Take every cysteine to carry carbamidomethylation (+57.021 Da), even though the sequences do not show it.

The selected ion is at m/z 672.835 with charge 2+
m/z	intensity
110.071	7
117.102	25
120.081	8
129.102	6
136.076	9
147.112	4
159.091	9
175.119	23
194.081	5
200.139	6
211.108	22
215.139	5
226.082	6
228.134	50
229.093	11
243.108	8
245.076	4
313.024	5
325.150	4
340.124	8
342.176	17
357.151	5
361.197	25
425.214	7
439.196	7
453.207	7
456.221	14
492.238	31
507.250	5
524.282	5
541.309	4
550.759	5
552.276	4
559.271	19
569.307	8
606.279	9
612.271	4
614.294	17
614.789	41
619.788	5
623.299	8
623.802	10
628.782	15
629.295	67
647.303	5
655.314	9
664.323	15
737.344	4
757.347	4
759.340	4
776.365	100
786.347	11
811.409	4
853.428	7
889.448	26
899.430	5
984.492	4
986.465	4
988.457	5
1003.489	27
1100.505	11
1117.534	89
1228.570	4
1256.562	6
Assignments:
- y1, 175.12
- y2, 361.20
- y3, 492.24
- y4, 629.30
- y5, 776.37
- y6, 889.45
- y7, 1003.49
- y8, 1117.53
- y8++, 559.27
- y9++, 623.30
- b2, 228.13
- b3, 342.18
- b4, 456.22
- b5, 569.31
- b7, 853.43
- y4-NH3, 612.27
- y5-NH3, 759.34
- y7-NH3, 986.47
- y8-NH3, 1100.51
- y8-NH3++, 550.76
- y9-NH3, 1228.57
- y9-NH3++, 614.79
- b2-NH3, 211.11
- b3-NH3, 325.15
- b4-NH3, 439.20
- b5-NH3, 552.28
- a2, 200.14
- a5, 541.31
- precursor-NH3++, 664.32
- int(NN), 229.09
- int(QN), 243.11
- int(QNN), 357.15
- imm. H, 110.07
- imm. F, 120.08
- imm. W, 159.09
- y9++ isotope, 623.80
Likeliest peptide: VQNNIFHMWR
Estimated probability: 99%
Modified residues: none
Elemental formula: C61H89N19O14S
Calculated mass: 1343.6557 Da
From protein: Transmembrane emp24 domain-containing protein 6 (TMED6, Q8WW62)
Residues: 169-178
Organism: Homo sapiens
Precursor neutral mass: 1343.655 Da

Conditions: Derived from Homo sapiens. Proteins were proteolysed with trypsin. MS/MS fragmentation: HCD.